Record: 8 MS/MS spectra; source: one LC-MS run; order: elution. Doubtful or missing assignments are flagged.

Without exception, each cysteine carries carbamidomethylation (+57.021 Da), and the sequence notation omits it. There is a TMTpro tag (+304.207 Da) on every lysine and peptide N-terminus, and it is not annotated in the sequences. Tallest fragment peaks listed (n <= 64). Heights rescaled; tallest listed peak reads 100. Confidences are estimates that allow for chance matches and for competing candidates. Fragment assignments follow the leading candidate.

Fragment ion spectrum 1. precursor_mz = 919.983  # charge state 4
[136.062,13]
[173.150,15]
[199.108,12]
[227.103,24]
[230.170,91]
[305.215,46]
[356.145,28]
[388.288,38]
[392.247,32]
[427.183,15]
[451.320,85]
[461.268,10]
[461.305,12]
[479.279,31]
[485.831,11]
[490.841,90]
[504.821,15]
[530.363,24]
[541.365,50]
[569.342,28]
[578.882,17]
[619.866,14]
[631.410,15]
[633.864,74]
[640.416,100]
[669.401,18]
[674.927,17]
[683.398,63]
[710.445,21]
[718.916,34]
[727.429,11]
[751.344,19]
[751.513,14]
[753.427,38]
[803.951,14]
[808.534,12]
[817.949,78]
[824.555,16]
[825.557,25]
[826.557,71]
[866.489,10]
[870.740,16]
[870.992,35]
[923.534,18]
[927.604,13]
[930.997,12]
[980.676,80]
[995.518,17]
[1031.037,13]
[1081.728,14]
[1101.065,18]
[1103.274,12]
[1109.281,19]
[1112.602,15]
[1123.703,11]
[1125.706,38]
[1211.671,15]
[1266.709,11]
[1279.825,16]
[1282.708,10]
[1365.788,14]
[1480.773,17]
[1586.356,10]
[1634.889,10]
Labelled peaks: 640.42: y6²⁺ | 490.84: y3²⁺ | 451.32: y1 | 980.68: y3 | 817.95: b10-H3PO4²⁺ | 633.86: b6²⁺ | 683.40: b7²⁺ | 541.37: y4²⁺ | 305.22: whole tag | 753.43: b9-H3PO4²⁺ | 718.92: b8²⁺ | 392.25: b1 | 479.28: b2 | 356.15: internal-EPE | 569.34: b5²⁺ | 227.10: internal-EP | 530.36: internal-PK | 710.45: y8-H3PO4²⁺ | 923.53: y12-H3PO4²⁺ | 995.52: b13-H3PO4²⁺ | 674.93: y7-H3PO4²⁺ | 1279.83: y6 | 427.18: internal-PEEA | 504.82: b4²⁺ | 631.41: y6-H2O²⁺ | 1081.73: y4 | 1365.79: b7 | 1031.04: b14-H3PO4²⁺ | 199.11: internal-PT | 931.00: b12-H3PO4²⁺ | 1266.71: b6 | 1634.89: b10-H3PO4 | 461.27: b2-H2O
Peptide candidates:
#1 SSPKEEVAS[+79.9663]EPEEAAS[+79.9663]PTTPKK at M+1 (99%)
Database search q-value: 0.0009 | Protein: Nucleolar protein 56 (Nop56, Q9D6Z1) | Residues the ladder does not order: P3-K4, S9-S16, P17-T18, P20-K21

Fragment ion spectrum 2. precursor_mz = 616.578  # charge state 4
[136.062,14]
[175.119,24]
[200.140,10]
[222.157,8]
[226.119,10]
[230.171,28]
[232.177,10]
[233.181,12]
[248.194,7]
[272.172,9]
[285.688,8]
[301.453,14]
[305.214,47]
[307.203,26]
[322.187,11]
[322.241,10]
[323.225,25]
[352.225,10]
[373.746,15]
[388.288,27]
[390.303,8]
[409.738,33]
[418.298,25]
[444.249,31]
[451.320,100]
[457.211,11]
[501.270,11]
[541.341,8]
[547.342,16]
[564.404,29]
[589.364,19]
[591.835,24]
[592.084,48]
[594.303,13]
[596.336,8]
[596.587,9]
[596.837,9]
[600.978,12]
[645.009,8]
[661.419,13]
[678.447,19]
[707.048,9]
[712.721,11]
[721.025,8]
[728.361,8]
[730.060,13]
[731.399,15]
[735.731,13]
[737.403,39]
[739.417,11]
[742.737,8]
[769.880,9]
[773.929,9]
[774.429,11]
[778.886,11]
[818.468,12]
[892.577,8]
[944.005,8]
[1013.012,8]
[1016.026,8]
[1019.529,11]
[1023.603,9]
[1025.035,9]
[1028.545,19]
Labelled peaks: 451.32: y1 | 592.08: p-H3PO4⁴⁺ 13C | 305.21: whole tag | 409.74: b4²⁺ | 444.25: b5-H3PO4²⁺ | 564.40: y2 | 418.30: b1 | 591.84: p-H3PO4⁴⁺ | 678.45: y3 | 589.36: y7²⁺ | 547.34: b2 | 594.30: b8-H3PO4²⁺ | 661.42: y3-NH3 | 818.47: b4 | 774.43: y11-H3PO4²⁺ 13C | 501.27: b6-H3PO4²⁺ | 739.42: y10²⁺ | 352.23: b3²⁺ | 773.93: y11-H3PO4²⁺ | 390.30: a1 | 892.58: y5
Peptide candidates:
#1 LERDS[+79.9663]NADRETINLK at M+1 (95%)
Residues the ladder does not order: N6-D8, R9-E10, T11-I12

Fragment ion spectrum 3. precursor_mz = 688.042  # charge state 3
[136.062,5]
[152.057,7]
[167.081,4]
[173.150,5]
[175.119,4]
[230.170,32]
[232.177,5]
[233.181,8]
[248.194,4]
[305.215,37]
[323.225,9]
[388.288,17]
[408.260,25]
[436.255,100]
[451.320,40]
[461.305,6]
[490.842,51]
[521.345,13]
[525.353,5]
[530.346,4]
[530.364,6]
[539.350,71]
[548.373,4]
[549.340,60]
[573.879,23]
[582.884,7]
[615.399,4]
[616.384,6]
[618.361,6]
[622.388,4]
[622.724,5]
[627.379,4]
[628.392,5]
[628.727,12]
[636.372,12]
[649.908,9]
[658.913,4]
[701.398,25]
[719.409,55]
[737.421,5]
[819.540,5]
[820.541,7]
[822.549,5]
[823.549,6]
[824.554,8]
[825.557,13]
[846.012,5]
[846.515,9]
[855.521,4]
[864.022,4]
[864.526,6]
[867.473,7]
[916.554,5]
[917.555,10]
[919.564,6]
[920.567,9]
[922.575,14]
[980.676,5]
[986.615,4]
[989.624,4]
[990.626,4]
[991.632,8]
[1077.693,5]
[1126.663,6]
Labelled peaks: 436.26: b1 | 549.34: b2 | 719.41: b4-H3PO4 | 490.84: y3²⁺ | 451.32: y1 | 305.22: whole tag | 408.26: a1 | 573.88: y5-H3PO4²⁺ | 521.35: a2 | 636.37: b3 | 530.36: internal-PK | 618.36: b3-H2O | 980.68: y3 | 525.35: y4-H3PO4²⁺
Peptide candidates:
#1 MIST[+79.9663]PS[+79.9663]PKK at M+1 (60%)

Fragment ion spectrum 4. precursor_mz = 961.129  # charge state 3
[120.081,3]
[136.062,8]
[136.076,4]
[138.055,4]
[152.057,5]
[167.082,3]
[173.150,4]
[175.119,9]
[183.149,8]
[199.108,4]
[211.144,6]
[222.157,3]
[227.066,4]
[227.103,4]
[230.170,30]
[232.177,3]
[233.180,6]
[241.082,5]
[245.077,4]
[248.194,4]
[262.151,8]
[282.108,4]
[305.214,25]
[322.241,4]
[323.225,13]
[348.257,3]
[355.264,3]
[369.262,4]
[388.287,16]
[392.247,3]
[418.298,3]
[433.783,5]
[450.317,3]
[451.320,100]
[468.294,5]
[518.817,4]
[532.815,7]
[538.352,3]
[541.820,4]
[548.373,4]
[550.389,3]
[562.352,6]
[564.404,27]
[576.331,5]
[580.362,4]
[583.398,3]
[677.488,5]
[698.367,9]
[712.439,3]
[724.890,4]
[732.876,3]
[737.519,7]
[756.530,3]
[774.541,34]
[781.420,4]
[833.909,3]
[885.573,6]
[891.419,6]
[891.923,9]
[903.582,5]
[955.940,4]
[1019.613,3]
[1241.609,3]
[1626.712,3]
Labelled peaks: 451.32: y1 | 774.54: y4 | 564.40: y2 | 305.21: whole tag | 698.37: b7-H3PO4²⁺ | 183.15: internal-PL-CO | 532.82: b4-H3PO4²⁺ | 737.52: b1 | 885.57: y5-H2O | 211.14: internal-PL | 677.49: y3 | 468.29: b3-H3PO4²⁺ | 433.78: b2²⁺ | 576.33: b5-H3PO4²⁺ | 903.58: y5 | 369.26: b1²⁺ | 245.08: internal-ED | 227.10: internal-EP | 227.07: internal-ED-H2O | 199.11: internal-EP-CO | 756.53: y4-H2O
Peptide candidates:
#1 KES[+79.9663]ESEDSS[+79.9663]DDEPLIK at M+1 (45%)
#2 KES[+79.9663]ESEDS[+79.9663]SDDEPLIK at M+1 (45%)
Too few site-determining ions to place the modification firmly.
Protein: Protein DEK (Dek, Q7TNV0)

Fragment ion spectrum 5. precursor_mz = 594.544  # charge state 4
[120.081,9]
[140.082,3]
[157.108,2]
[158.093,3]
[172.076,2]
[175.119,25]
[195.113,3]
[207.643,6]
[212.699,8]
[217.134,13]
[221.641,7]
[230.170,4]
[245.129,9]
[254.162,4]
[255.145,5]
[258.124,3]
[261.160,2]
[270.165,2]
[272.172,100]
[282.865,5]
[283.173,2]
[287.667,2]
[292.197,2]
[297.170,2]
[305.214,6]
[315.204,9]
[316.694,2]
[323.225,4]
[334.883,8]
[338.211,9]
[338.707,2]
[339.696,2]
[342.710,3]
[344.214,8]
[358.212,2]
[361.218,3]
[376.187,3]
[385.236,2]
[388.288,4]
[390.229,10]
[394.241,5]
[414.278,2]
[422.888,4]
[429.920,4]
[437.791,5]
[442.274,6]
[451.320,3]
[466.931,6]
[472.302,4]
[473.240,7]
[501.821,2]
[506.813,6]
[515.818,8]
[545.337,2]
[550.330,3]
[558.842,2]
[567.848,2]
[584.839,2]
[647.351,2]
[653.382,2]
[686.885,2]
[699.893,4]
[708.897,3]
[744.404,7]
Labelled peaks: 272.17: y2 | 175.12: y1 | 217.13: internal-PF-CO | 245.13: internal-PF | 120.08: immonium F | 515.82: b4-H3PO4²⁺ | 221.64: b1²⁺ | 473.24: internal-PFID | 744.40: y6 | 305.21: whole tag | 442.27: b1 | 437.79: b2²⁺ | 255.15: y2-NH3 | 472.30: b3-H3PO4²⁺ | 254.16: y2-H2O | 158.09: y1-NH3 | 376.19: internal-FID | 292.20: b2³⁺ | 414.28: a1 | 647.35: y5 | 358.21: internal-PFI | 261.16: internal-FI | 157.11: y1-H2O
Peptide candidates:
#1 HKS[+79.9663]SSSFT[+79.9663]PFIDPR at M+1 (35%)
#2 HKSS[+79.9663]SSFT[+79.9663]PFIDPR at M+1 (10%)
#3 HKS[+79.9663]SSS[+79.9663]FTPFIDPR at M+1 (10%)
#4 HKS[+79.9663]SS[+79.9663]SFTPFIDPR at M+1 (5%)
Too few site-determining ions to place the modification firmly.

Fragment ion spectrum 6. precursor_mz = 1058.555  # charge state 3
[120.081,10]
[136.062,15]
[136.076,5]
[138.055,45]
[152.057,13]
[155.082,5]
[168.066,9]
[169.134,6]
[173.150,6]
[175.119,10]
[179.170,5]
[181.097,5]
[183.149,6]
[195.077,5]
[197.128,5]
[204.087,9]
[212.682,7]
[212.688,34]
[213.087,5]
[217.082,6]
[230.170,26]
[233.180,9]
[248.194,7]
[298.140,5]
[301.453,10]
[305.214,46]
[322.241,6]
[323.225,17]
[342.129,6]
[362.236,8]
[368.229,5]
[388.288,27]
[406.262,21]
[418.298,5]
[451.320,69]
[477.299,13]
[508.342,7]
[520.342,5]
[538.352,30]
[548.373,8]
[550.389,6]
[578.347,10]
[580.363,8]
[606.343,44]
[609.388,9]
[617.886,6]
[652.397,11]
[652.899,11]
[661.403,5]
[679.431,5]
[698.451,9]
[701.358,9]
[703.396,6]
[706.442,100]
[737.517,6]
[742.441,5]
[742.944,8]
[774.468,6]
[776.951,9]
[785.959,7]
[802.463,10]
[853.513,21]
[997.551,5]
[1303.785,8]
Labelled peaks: 706.44: y4 | 451.32: y1 | 305.21: whole tag | 606.34: b3 | 538.35: y2 | 853.51: y5 | 406.26: b1 | 477.30: b2 | 652.90: b7-H3PO4²⁺ 13C | 652.40: b7-H3PO4²⁺ | 120.08: immonium F | 802.46: b5 | 578.35: a3 | 701.36: internal-PTQNLF | 609.39: y3 | 1303.79: b7-H3PO4 | 617.89: b6²⁺ | 774.47: a5 | 169.13: internal-PV-CO | 703.40: b4 | 197.13: internal-PV | 520.34: y2-H2O | 298.14: internal-AEP
Peptide candidates:
#1 TAEPVKS[+79.9663]PTS[+79.9663]PTQNLFPASK at M+1 (65%)
#2 TAEPVKS[+79.9663]PTSPT[+79.9663]QNLFPASK at M+1 (10%)
#3 TAEPVKS[+79.9663]PT[+79.9663]SPTQNLFPASK at M+1 (10%)
#4 TAEPVKSPT[+79.9663]S[+79.9663]PTQNLFPASK at M+1 (5%)
Too few site-determining ions to place the modification firmly.
Protein: Transcription factor SOX-6 (Sox6, P40645)

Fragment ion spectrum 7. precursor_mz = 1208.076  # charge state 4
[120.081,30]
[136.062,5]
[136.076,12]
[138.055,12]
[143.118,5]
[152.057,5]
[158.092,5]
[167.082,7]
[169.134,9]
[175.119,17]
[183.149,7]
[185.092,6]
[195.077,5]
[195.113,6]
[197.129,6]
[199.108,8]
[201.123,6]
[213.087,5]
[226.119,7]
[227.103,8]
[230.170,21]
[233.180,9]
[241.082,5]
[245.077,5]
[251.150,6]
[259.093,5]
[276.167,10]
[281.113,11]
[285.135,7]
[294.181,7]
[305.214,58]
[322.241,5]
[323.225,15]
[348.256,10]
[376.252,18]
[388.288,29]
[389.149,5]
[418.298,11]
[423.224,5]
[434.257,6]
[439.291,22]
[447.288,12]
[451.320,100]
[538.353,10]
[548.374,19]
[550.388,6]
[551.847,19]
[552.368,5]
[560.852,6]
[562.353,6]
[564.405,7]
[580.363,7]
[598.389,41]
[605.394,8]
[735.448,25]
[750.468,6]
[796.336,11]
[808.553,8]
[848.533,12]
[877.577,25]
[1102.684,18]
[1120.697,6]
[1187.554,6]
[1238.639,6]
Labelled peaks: 451.32: y1 | 305.21: whole tag | 598.39: y2 | 120.08: immonium F | 735.45: y3 | 877.58: b3-H3PO4 | 439.29: b3-H3PO4²⁺ | 551.85: b5-H3PO4²⁺ | 1102.68: b5-H3PO4 | 376.25: b1 | 136.08: immonium Y | 848.53: y4 | 348.26: a1 | 169.13: internal-PV-CO | 808.55: b2 | 294.18: internal-PPV | 226.12: internal-PQ | 285.14: internal-HF | 197.13: internal-PV | 195.11: internal-PP | 201.12: internal-TV | 251.15: internal-LH | 389.15: internal-CLD | 245.08: internal-ED | 423.22: internal-PPVE | 241.08: internal-EE-H2O | 259.09: internal-EE
Peptide candidates:
#1 AKS[+79.9663]PQPPVEEEDEHFDDTVVCLDTYNCDLHFK at M+2 (90%)
Protein: Heterogeneous nuclear ribonucleoprotein U (Hnrnpu, Q8VEK3) | Residues the ladder does not order: S3-D28

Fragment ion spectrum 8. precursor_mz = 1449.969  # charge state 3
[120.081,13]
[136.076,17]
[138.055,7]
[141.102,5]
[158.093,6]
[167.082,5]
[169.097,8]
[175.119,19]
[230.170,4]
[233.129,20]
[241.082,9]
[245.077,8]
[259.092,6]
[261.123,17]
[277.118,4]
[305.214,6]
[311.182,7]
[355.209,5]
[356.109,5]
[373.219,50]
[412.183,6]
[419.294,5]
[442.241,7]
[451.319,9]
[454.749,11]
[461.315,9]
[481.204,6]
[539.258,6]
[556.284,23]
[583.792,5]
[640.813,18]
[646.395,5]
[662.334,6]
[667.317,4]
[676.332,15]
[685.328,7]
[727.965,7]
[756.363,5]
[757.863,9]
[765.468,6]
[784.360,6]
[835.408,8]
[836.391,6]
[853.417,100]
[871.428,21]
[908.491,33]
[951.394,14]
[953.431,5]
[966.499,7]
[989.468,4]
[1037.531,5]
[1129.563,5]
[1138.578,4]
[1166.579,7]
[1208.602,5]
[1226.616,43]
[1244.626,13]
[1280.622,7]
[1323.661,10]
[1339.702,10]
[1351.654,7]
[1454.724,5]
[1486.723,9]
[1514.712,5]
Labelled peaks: 853.42: y8-H3PO4 | 373.22: y3 | 1226.62: y11-H3PO4 | 908.49: b5 | 556.28: y5-H3PO4 | 233.13: internal-PY-CO | 175.12: y1 | 640.81: b8²⁺ | 136.08: immonium Y | 261.12: internal-PY | 676.33: b9²⁺ | 951.39: y8 | 120.08: immonium F | 454.75: b5²⁺ | 1339.70: y12-H3PO4 | 1323.66: a9 | 241.08: internal-EE-H2O | 461.32: b1 | 1486.72: a10 | 757.86: b10²⁺ | 169.10: internal-PA | 245.08: internal-DE | 442.24: y4-H3PO4 | 966.50: y9-H3PO4 | 1351.65: b9 | 685.33: y6-H3PO4 | 1280.62: b8 | 1166.58: b7 | 305.21: whole tag | 259.09: internal-EE | 412.18: internal-PAEN | 158.09: y1-NH3 | 583.79: b7²⁺ | 953.43: b13²⁺ | 1454.72: y13-H3PO4 | 1129.56: y10-H3PO4 | 1037.53: b6 | 1514.71: b10 | 355.21: y3-H2O | 141.10: internal-PA-CO | 646.40: b3 | 756.36: y7-H3PO4 | 1138.58: a7 | 277.12: internal-FE
Peptide candidates:
#1 RANFDEENAYFEDEEEDSSNVDLPYIPAENS[+79.9663]PTR at M+1 (98%)
Protein: ATP-dependent RNA helicase DDX42 (Ddx42, Q810A7) | Residues the ladder does not order: A2-N3, F4-D5, F11-D13, E14-I26, P27-S31, P32-T33

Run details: Species: Mus musculus. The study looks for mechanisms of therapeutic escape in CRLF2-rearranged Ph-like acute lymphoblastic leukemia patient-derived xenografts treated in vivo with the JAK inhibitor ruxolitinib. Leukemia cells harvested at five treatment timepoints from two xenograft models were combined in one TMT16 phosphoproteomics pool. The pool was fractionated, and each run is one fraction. Proteins were proteolysed with trypsin. Acquired on Q Exactive HF with HCD.